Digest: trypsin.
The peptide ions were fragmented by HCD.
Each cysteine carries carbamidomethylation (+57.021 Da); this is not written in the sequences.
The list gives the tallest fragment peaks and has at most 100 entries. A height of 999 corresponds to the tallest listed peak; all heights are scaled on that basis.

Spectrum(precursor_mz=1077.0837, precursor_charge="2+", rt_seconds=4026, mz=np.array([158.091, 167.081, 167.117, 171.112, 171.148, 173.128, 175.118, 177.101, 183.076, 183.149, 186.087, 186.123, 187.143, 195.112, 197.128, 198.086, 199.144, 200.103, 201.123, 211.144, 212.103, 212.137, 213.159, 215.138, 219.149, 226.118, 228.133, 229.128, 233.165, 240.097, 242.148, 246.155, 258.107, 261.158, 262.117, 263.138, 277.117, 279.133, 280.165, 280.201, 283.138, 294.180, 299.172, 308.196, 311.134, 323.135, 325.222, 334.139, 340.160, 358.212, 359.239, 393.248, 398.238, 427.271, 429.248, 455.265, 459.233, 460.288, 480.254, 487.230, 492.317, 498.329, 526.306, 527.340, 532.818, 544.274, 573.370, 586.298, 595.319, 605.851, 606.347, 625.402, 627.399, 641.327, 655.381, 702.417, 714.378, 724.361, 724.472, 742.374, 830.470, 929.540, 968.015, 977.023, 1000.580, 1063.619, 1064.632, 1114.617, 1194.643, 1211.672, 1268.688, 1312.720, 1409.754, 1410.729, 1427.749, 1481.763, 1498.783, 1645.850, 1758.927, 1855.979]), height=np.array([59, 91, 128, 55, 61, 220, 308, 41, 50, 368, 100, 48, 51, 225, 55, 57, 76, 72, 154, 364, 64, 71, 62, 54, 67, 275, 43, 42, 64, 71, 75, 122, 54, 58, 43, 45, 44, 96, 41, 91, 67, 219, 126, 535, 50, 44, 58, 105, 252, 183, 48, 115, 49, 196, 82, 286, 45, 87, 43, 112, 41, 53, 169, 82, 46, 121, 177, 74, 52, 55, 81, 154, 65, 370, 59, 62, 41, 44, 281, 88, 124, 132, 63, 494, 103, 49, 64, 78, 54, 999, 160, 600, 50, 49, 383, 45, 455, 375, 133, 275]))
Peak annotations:
175.118 → y1
246.155 → y2
359.239 → y3
460.288 → y4
573.370 → y5
702.417 → y6
830.470 → y7
929.540 → y8
1000.580 → y9
1114.617 → y10
1211.672 → y11
1312.720 → y12
1427.749 → y13
714.378 → y13^2
1498.783 → y14
1645.850 → y15
1758.927 → y16
1855.979 → y17
977.023 → y18^2
201.123 → b2
655.381 → b6
158.091 → y1-17
229.128 → y2-17
1194.643 → y11-17
1410.729 → y13-17
1481.763 → y14-17
968.015 → y18-18^2
280.165 → b3-18
173.128 → a2
167.117 → internal PP-28
171.112 → internal AV
183.149 → internal LP-28
186.087 → internal NA
187.143 → internal LT-28
195.112 → internal PP
197.128 → internal LT-18
211.144 → internal LP
212.103 → internal PN
215.138 → internal LT
228.133 → internal VQ
233.165 → internal LF-28
240.097 → internal QE-18
258.107 → internal QE
261.158 → internal LF
283.138 → internal PNA
299.172 → internal AVQ
308.196 → internal LPP
334.139 → internal FAD
358.212 → internal PLF
429.248 → internal PLFA
455.265 → internal PPLF
544.274 → internal PLFAD
641.327 → internal PPLFAD
Assignment: SLPPLFADTPNAVQELTIAR
Chance of being right: 0.99
Monoisotopic mass: 2152.1528 Da | Precursor error: +0.0 ppm | Matched intensity: 69%